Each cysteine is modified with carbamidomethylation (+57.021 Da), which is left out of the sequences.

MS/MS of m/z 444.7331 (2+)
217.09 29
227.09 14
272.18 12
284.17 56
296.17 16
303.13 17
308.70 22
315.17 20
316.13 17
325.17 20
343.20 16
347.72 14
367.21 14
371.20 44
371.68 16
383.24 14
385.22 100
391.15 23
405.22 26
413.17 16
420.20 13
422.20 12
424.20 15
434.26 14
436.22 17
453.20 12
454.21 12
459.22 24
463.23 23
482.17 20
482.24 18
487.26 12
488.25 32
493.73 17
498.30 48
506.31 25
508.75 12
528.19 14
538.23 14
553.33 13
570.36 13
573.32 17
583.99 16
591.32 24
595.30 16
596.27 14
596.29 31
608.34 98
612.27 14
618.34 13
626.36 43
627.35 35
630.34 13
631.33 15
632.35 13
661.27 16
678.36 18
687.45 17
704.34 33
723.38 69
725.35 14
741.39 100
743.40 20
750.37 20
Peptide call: FDQLTHK
Posterior probability: 98%
Chemical formula: C40H61N11O12
Monoisotopic mass: 887.4501 Da
Error: +1.7 ppm
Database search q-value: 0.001
Source protein: Uridylate kinase (pyrH, Q57CX9)
Taxon: Brucella abortus
Precursor neutral mass: 887.452 Da
Marked peaks: 284.17 -> y2; 343.20 -> internal QLT; 367.21 -> y3-H2O; 371.20 -> y6++; 371.68 -> b6++; 385.22 -> y3; 436.22 -> precursor-NH3++; 498.30 -> y4; 626.36 -> y5; 723.38 -> y6-H2O; 741.39 -> y6

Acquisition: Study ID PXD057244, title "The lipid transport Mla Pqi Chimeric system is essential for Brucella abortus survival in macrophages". Material from Brucella abortus was analysed. Digested with trypsin. The peptides were measured on timsTOF Pro.